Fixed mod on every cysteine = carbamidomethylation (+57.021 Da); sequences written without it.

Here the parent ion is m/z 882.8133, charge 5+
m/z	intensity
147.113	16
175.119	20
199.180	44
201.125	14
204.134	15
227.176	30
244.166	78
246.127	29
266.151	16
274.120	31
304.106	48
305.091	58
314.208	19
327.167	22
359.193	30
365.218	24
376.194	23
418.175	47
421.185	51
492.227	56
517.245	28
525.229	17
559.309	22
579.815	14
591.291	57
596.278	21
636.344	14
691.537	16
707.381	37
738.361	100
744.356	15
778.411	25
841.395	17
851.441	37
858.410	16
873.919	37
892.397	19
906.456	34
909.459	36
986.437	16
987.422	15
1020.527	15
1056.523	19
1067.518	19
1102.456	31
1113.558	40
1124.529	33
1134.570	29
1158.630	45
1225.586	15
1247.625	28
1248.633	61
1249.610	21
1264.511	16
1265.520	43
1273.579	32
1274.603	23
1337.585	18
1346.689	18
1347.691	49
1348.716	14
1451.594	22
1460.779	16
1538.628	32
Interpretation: CLSTPCHTSGHICYFVTKPNSPEPPAVFTGDTLFVAGCGK
Certainty: probable, 90%
Alternatives: none close
Modified residues: only the fixed ones
Molecular formula: C194H293N51O59S4
Monoisotopic mass: 4409.0378 Da
Intensity explained: 28%
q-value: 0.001
Matched peaks: 147.113 = y1; 204.134 = y2; 246.127 = a2; 266.151 = int. PPA; 274.120 = b2; 365.218 = int. PPAV; 421.185 = y4; 492.227 = y5; 525.229 = int. PNSPE; 591.291 = y6; 738.361 = y7; 851.441 = y8; 1067.518 = y10; 1124.529 = y11; 1225.586 = y12; 1337.585 = b23(2+)
Probable co-eluting peptide: LISWYDNEFGYSNR (2+, m/z 882.40): 175.119 = y1; 227.176 = b2; 314.208 = b3; 376.194 = y3; 596.278 = y5; 986.437 = y8

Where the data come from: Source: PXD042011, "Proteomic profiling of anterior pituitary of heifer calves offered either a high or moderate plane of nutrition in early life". Sample organism: Bos taurus. Recorded for this sample: material: anterior pituitary; treatment: high plane of nutrition; time: 21 weeks of age. Protein cleavage by trypsin. Instrument used: Q Exactive HF. Fragmentation used: HCD.